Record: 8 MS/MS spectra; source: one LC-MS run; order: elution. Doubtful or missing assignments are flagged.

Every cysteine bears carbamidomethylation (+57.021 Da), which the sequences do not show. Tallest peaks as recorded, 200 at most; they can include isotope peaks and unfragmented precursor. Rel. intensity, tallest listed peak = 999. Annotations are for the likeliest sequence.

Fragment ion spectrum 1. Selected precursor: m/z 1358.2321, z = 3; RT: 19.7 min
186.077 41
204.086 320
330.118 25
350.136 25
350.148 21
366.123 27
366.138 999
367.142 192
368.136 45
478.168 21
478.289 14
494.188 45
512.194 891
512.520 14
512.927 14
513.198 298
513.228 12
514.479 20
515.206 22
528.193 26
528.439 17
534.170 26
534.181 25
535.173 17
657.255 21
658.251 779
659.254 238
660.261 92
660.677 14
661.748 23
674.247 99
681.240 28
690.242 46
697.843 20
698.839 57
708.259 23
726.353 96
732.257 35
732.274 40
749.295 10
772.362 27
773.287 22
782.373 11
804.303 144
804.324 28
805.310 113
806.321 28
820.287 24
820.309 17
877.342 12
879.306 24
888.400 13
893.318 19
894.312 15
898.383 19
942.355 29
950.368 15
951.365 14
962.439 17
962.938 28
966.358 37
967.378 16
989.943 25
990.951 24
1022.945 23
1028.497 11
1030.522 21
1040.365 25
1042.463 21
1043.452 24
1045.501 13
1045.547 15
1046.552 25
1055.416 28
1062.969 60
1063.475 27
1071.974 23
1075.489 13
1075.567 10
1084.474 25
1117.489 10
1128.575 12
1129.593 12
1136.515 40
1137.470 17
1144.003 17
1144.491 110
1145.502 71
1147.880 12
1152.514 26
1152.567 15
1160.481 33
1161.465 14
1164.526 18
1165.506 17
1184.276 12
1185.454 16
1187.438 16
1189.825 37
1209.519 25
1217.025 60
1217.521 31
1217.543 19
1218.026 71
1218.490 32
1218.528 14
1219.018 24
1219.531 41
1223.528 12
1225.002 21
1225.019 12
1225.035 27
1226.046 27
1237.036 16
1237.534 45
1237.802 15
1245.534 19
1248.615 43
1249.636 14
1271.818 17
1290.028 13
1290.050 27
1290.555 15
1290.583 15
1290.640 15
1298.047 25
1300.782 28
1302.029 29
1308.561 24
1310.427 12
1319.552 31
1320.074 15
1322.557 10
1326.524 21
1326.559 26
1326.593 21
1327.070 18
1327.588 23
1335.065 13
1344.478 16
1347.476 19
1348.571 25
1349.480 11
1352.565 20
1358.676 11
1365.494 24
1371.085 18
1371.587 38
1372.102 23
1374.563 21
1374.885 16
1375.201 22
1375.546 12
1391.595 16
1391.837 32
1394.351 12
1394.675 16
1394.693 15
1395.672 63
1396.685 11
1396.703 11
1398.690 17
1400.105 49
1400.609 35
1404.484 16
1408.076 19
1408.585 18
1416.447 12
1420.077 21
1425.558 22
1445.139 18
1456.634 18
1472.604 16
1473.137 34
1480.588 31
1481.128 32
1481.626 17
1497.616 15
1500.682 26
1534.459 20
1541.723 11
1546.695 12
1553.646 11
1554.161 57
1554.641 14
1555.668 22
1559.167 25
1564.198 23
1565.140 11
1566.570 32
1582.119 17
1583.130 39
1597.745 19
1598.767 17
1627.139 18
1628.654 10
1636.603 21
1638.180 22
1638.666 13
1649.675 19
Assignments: no ion series assigned
Putative IDs: unknown
Neutral mass: 4071.674 Da

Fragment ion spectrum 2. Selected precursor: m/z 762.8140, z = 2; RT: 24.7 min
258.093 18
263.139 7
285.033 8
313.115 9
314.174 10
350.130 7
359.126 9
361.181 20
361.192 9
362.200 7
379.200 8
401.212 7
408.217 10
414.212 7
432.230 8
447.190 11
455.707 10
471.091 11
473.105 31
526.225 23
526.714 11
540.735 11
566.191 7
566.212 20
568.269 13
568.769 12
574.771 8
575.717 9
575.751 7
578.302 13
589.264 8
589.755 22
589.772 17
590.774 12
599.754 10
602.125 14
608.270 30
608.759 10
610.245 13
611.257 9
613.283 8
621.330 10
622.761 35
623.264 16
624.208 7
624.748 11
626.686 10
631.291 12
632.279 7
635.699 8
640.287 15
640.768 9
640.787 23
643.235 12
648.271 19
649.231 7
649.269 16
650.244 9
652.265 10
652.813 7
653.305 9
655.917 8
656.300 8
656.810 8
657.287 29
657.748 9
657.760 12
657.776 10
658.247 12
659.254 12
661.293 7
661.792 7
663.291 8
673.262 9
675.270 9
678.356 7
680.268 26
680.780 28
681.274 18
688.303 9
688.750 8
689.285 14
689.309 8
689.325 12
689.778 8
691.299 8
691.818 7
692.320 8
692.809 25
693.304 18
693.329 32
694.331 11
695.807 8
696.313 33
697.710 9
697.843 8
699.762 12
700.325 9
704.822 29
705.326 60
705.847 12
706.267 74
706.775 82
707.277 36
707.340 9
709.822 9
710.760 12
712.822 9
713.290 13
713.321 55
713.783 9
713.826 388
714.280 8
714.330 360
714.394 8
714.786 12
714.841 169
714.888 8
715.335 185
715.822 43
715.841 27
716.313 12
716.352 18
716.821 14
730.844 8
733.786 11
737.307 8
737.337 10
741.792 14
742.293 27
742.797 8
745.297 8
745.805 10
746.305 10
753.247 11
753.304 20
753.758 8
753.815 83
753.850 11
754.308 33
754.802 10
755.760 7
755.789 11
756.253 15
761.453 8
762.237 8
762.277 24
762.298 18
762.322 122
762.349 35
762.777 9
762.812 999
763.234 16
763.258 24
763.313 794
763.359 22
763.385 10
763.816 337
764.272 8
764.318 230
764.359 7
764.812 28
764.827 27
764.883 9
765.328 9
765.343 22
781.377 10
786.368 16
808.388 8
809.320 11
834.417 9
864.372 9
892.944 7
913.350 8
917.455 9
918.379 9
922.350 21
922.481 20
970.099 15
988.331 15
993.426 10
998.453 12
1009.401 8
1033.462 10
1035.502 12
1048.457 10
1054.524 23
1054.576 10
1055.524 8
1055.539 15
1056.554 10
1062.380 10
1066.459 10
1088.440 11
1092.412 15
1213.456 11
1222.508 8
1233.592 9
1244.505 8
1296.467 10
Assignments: no ion series assigned
Putative IDs: unidentified
Neutral mass: 1523.613 Da

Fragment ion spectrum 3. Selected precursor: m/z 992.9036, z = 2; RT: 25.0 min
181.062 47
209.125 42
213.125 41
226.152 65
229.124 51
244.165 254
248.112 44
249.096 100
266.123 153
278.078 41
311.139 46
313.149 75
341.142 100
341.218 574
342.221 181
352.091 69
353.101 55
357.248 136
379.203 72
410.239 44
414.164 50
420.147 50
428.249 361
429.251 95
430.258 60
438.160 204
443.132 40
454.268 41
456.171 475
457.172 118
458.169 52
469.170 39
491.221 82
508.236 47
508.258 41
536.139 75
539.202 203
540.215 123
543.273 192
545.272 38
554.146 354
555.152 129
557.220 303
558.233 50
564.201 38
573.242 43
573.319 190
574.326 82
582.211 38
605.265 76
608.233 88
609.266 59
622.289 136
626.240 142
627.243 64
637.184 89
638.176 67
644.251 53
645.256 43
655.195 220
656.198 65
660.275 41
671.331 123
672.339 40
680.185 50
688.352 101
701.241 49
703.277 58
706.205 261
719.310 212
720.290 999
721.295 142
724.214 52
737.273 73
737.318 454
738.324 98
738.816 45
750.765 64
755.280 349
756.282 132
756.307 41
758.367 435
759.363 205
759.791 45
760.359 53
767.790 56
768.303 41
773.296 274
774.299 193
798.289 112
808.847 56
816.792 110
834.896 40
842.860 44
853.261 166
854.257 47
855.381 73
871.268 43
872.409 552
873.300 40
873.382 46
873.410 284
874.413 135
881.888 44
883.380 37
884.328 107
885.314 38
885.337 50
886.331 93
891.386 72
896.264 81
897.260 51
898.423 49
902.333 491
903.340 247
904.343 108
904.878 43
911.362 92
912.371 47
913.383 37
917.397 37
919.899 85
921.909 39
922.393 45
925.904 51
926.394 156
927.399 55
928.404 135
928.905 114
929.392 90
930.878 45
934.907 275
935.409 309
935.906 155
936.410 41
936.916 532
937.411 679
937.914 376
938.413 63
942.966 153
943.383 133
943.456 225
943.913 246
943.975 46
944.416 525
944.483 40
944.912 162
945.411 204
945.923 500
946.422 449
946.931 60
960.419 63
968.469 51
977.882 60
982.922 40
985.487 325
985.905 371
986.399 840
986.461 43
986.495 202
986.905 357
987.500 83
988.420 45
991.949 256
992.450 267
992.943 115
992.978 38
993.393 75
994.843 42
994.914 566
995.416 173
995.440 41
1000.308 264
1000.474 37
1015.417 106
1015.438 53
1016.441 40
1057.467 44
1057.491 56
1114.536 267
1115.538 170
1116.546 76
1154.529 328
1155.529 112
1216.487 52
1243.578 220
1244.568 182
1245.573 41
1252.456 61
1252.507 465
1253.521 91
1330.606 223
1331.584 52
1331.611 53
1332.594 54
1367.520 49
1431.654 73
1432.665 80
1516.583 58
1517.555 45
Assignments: no ion series assigned
Putative IDs: no reliable match
Neutral mass: 1983.793 Da

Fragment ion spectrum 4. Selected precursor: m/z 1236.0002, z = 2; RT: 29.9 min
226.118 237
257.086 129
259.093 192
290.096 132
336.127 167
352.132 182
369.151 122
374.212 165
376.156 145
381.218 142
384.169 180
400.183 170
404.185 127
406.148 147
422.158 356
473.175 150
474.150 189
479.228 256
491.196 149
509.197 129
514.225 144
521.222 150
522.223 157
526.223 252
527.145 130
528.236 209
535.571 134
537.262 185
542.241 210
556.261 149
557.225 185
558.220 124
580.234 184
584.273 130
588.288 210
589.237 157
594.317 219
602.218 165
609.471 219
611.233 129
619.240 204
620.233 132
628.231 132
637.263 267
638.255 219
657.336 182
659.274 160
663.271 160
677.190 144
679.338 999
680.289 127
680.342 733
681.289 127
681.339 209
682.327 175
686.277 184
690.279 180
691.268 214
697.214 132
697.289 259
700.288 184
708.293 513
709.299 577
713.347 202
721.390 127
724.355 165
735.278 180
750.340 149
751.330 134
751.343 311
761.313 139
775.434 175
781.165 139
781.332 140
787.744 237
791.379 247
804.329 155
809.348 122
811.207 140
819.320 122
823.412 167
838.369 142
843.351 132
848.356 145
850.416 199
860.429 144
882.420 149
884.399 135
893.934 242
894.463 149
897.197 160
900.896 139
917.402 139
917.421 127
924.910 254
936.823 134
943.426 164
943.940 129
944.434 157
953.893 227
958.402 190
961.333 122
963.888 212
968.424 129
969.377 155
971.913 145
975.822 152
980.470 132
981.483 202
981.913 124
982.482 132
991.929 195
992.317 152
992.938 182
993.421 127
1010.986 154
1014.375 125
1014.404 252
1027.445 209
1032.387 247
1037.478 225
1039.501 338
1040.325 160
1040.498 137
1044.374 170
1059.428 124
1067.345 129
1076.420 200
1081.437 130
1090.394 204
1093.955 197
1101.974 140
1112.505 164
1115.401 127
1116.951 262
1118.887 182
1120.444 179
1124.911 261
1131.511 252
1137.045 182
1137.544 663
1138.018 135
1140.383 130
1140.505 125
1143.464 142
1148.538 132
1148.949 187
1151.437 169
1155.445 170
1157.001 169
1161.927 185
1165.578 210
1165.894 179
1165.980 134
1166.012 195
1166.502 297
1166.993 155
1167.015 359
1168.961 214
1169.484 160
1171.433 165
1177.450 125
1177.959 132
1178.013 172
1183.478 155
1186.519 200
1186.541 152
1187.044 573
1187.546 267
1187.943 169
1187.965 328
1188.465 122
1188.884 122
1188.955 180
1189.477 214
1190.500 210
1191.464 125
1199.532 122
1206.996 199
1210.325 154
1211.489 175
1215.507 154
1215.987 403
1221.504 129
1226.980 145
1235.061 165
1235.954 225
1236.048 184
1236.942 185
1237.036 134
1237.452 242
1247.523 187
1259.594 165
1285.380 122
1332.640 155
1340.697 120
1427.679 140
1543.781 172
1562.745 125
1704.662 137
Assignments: no ion series assigned
Putative IDs: no confident match
Neutral mass: 2469.986 Da

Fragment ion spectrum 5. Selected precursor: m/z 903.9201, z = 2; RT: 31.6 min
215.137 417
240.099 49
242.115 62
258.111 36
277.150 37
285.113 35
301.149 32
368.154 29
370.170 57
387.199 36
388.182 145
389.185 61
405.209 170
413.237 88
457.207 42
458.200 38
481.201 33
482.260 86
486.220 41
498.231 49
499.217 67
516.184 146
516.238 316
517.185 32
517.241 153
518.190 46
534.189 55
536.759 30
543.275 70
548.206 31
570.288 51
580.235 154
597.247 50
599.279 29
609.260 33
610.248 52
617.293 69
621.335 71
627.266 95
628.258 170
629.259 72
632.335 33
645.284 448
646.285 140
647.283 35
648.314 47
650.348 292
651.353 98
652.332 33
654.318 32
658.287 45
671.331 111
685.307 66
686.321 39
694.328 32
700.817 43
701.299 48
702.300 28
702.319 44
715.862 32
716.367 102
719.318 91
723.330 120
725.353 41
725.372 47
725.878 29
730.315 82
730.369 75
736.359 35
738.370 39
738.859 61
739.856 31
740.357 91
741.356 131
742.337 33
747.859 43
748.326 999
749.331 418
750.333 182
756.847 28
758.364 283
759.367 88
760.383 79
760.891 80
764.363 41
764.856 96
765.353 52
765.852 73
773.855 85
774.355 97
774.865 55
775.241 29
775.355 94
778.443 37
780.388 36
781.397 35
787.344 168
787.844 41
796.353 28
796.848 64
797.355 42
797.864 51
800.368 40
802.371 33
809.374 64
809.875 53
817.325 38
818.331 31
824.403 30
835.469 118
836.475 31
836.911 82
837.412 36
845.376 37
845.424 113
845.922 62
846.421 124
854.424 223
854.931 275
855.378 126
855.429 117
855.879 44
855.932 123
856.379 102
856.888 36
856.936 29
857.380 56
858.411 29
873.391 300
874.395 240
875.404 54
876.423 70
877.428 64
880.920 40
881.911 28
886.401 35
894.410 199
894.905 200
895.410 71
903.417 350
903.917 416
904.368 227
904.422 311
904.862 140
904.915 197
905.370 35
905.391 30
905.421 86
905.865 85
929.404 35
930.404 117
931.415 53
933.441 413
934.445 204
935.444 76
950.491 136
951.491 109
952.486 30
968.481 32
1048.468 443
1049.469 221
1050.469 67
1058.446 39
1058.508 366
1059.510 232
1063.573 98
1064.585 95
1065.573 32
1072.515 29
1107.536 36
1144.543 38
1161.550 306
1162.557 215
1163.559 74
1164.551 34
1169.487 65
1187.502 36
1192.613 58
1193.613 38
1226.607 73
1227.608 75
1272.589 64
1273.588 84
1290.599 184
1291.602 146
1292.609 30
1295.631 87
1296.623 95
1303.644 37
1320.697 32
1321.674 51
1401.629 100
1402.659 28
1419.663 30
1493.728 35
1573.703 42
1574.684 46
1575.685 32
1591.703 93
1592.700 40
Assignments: no ion series assigned
Putative IDs: not identified
Neutral mass: 1805.826 Da

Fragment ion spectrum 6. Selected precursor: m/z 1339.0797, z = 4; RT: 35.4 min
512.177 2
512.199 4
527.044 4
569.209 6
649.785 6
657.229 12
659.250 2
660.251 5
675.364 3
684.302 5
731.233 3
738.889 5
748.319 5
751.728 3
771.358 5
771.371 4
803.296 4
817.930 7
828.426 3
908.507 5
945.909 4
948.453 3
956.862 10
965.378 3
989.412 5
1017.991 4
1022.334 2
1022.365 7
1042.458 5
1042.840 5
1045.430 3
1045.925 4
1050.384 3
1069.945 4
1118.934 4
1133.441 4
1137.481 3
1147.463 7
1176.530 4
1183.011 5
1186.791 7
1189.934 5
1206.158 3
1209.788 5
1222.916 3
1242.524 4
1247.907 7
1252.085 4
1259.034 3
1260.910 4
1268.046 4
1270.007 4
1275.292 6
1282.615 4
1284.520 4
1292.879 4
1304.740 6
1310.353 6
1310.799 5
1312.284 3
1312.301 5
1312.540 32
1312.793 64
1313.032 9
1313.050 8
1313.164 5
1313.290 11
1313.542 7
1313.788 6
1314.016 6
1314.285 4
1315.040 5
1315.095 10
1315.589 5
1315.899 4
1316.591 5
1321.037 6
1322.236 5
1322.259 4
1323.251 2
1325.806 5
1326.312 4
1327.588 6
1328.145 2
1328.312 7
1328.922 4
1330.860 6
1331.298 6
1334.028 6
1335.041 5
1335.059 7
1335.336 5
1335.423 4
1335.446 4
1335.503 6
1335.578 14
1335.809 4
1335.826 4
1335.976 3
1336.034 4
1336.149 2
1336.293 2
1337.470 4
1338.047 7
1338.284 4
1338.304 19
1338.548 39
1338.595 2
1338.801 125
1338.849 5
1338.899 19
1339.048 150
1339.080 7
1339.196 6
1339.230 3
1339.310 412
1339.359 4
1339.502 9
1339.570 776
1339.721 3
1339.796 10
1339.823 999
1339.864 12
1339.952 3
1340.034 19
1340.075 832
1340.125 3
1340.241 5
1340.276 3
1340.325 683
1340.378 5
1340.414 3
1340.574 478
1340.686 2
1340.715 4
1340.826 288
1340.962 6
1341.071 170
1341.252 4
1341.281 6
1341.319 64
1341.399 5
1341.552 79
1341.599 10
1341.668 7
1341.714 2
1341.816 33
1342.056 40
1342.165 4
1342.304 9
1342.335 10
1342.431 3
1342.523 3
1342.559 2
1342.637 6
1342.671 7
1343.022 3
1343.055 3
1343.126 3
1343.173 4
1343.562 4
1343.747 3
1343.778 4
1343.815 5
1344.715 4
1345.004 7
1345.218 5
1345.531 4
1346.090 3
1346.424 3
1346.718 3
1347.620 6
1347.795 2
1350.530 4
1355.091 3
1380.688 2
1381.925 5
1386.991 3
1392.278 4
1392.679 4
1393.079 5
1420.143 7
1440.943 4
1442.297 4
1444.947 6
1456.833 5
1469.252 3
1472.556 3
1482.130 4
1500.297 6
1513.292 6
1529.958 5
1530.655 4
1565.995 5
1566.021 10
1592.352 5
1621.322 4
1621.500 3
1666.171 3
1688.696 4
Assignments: no ion series assigned
Putative IDs: not identified
Neutral mass: 5352.290 Da

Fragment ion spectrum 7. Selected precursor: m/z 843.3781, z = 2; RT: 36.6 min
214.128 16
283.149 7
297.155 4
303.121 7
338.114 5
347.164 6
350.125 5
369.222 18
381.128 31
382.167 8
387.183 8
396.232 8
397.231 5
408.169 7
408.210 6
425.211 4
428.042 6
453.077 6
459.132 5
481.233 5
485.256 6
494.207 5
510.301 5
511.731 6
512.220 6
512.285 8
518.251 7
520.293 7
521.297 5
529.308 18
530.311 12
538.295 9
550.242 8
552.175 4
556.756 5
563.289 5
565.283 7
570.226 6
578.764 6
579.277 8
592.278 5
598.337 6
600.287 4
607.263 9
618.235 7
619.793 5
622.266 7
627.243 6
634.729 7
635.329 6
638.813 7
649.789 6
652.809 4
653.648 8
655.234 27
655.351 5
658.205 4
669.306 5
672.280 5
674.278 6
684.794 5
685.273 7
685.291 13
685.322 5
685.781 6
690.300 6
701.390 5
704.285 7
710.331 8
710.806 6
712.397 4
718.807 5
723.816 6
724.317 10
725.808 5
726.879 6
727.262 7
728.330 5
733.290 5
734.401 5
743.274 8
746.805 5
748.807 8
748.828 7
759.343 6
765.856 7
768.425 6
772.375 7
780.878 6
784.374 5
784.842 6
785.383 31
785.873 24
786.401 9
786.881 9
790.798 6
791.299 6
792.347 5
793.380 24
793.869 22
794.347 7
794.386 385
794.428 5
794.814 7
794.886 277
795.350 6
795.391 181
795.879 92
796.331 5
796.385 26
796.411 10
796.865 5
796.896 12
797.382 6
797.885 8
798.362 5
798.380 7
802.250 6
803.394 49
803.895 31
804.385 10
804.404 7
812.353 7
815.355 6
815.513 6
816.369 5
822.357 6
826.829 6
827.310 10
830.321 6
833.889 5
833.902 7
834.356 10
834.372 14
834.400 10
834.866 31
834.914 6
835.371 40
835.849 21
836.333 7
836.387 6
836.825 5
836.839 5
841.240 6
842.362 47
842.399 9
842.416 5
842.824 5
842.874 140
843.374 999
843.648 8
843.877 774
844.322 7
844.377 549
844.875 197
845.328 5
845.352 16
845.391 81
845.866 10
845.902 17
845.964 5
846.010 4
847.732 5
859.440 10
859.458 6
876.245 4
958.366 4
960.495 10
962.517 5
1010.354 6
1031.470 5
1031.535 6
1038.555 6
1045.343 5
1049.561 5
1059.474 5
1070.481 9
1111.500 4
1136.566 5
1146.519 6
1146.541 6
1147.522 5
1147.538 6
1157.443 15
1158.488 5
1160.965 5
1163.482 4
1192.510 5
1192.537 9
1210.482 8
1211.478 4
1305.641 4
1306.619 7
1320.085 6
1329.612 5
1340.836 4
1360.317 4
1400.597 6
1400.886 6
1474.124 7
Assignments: no ion series assigned
Putative IDs: unknown
Neutral mass: 1684.742 Da

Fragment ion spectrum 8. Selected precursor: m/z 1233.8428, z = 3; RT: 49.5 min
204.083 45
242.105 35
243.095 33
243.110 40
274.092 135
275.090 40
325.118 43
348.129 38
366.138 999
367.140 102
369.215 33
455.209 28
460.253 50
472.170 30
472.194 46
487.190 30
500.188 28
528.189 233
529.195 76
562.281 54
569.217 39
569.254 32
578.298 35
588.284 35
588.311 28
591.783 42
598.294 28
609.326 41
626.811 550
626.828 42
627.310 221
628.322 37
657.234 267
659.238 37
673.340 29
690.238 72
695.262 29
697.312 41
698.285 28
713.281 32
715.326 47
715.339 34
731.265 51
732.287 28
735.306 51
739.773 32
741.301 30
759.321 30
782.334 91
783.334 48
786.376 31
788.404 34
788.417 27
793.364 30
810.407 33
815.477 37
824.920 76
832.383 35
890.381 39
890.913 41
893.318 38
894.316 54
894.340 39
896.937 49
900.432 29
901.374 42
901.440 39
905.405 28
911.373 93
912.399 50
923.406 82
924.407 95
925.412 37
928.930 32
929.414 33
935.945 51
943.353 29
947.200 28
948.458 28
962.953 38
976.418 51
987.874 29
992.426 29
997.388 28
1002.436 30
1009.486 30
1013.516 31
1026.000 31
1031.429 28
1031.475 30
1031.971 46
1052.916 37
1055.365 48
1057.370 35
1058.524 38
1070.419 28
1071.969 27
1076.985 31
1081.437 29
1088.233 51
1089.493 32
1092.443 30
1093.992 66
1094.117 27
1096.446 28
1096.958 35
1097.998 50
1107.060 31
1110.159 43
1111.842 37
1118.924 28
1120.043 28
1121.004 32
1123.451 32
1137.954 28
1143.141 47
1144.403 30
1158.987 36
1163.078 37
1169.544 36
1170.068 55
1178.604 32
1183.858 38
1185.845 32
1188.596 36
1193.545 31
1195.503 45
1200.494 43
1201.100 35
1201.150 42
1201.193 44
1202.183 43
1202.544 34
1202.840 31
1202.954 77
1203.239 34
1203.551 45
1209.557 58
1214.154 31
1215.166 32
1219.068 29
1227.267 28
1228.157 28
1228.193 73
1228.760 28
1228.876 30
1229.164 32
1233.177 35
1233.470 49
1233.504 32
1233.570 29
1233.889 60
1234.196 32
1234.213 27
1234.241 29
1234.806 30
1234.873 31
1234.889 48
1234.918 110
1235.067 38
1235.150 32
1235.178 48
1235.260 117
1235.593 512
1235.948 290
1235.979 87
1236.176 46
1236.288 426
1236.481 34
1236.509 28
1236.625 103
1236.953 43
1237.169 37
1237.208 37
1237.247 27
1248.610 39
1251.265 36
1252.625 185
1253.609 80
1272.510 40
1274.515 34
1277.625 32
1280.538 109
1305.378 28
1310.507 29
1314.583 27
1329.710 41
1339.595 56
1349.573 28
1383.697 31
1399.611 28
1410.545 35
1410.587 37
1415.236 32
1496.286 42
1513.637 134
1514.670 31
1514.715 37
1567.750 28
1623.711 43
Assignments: no ion series assigned
Putative IDs: unassigned
Neutral mass: 3698.507 Da

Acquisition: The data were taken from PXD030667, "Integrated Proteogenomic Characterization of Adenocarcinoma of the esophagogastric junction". Organism(s): Homo sapiens. Enzyme: trypsin. Mass spectrometer: autoflex.